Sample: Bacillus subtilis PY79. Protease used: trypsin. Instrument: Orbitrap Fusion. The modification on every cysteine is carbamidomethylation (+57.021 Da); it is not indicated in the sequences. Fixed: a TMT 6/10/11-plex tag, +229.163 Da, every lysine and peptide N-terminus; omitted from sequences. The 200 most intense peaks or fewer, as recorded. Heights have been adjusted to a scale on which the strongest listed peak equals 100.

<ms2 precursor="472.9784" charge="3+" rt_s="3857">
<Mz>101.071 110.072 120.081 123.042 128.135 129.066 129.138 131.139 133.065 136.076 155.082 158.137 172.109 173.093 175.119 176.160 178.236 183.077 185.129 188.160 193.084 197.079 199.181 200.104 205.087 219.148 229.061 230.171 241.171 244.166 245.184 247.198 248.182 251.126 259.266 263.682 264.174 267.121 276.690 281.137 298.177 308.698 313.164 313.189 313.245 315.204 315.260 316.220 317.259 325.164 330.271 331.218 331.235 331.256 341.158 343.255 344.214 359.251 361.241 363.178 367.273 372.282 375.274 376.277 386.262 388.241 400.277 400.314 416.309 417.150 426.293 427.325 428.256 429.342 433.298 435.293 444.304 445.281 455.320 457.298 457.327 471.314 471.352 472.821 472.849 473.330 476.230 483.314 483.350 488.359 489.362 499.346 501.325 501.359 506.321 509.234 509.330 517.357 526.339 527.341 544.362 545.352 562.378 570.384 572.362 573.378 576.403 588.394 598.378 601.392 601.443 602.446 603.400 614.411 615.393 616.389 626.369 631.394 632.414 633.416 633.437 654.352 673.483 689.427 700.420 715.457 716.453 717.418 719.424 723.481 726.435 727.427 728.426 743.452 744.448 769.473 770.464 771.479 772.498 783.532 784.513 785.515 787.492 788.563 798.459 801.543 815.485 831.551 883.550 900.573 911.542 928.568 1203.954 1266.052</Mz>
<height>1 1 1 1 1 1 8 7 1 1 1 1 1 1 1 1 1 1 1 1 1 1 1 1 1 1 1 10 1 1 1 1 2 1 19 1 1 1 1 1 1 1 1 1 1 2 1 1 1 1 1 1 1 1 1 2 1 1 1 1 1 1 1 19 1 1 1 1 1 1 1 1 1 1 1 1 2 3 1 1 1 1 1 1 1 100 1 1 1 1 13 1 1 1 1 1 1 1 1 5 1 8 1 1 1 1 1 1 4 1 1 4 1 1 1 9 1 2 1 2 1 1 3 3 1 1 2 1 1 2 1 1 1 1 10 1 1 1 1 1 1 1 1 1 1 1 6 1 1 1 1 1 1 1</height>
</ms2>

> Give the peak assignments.
376.277 (y1 +K) | 489.362 (y2 +I) | 245.184 (y2++) | 602.446 (y3 +L) | 673.483 (y4 +A) | 801.543 (y5 +Q) | 343.255 (b1 +L) | 444.304 (b2 +T) | 545.352 (b3 +T) | 616.389 (b4 +A) | 744.448 (b5 +Q) | 815.485 (b6 +A) | 928.568 (b7 +L) | 359.251 (y1-NH3) | 471.352 (y2-H2O) | 784.513 (y5-NH3) | 426.293 (b2-H2O) | 527.341 (b3-H2O) | 598.378 (b4-H2O) | 726.435 (b5-H2O) | 727.427 (b5-NH3) | 798.459 (b6-NH3) | 911.542 (b7-NH3) | 315.260 (a1) | 416.309 (a2) | 517.357 (a3) | 588.394 (a4) | 716.453 (a5) | 787.492 (a6) | 900.573 (a7) | 155.082 (int. TA-H2O) | 172.109 (int. AQ-CO) | 173.093 (int. TA) | 185.129 (int. AL) | 200.104 (int. AQ) | 313.189 (int. QAL) | 101.071 (imm. Q) | 230.171 (tag ion) | 128.135 (reporter) | 129.138 (reporter) | 131.139 (reporter) | 728.426 (b5-NH3 M+1) | 785.515 (y5-NH3 M+1)

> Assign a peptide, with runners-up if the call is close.
LTTAQALIK - very high, 99%

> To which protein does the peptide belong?
3D-(3,5/4)-trihydroxycyclohexane-1,2-dione hydrolase (iolD, P42415), residues 7 to 15.

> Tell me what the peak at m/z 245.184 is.
m/z 245.184 represents y2++, namely the last 2 residues (IK), charge 2+.